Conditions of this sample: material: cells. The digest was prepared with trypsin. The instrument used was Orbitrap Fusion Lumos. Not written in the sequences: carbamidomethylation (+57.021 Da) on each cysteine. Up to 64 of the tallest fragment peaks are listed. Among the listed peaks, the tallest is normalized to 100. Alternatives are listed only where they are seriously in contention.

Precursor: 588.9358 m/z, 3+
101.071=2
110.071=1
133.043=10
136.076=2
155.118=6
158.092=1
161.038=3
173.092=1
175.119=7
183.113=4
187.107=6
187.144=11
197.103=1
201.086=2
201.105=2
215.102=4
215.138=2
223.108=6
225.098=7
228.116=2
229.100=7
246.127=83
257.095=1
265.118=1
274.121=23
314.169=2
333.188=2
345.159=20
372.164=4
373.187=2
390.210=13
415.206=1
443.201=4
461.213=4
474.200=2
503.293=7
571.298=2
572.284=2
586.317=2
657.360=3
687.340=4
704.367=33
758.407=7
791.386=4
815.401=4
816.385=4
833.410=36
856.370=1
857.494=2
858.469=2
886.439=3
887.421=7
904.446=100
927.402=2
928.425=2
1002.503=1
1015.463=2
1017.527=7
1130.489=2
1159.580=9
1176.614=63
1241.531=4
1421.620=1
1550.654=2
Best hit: TLEYQDSHSQQWSR
Est. probability: 85%
Monoisotopic mass: 1763.7863 Da | Cleavages seen: 7 of 13 | Observed mass: 1763.786 Da | Order taken from the database: T1-L2, Y4-Q5, S9-S13
Peaks accounted for:
101.071=2 Q immonium
110.071=1 H immonium
133.043=10 unassigned
136.076=2 Y immonium
155.118=6 unassigned
158.092=1 y1-NH3
161.038=3 unassigned
173.092=1 unassigned
175.119=7 y1
183.113=4 unassigned
187.107=6 unassigned
187.144=11 a2
197.103=1 unassigned
201.086=2 unassigned
201.105=2 unassigned
215.102=4 unassigned
215.138=2 b2
223.108=6 unassigned
225.098=7 unassigned
228.116=2 unassigned
229.100=7 unassigned
246.127=83 unassigned
257.095=1 unassigned
265.118=1 unassigned
274.121=23 unassigned
314.169=2 unassigned
333.188=2 unassigned
345.159=20 unassigned
372.164=4 unassigned
373.187=2 unassigned
390.210=13 unassigned
415.206=1 unassigned
443.201=4 unassigned
461.213=4 unassigned
474.200=2 unassigned
503.293=7 unassigned
571.298=2 unassigned
572.284=2 unassigned
586.317=2 unassigned
657.360=3 unassigned
687.340=4 unassigned
704.367=33 unassigned
758.407=7 unassigned
791.386=4 y6
815.401=4 unassigned
816.385=4 unassigned
833.410=36 unassigned
856.370=1 unassigned
857.494=2 unassigned
858.469=2 unassigned
886.439=3 unassigned
887.421=7 unassigned
904.446=100 unassigned
927.402=2 unassigned
928.425=2 y7
1002.503=1 unassigned
1015.463=2 y8
1017.527=7 unassigned
1130.489=2 y9
1159.580=9 unassigned
1176.614=63 unassigned
1241.531=4 y10-NH3
1421.620=1 y11
1550.654=2 y12
Probable co-eluting peptide: CLAENSLGSAR [z=2] - b2 274.121, y3 333.188, b3 345.159, y4 390.210, b4 474.200, y5 503.293, y7 704.367, y8 833.410, y9 904.446, y10 1017.527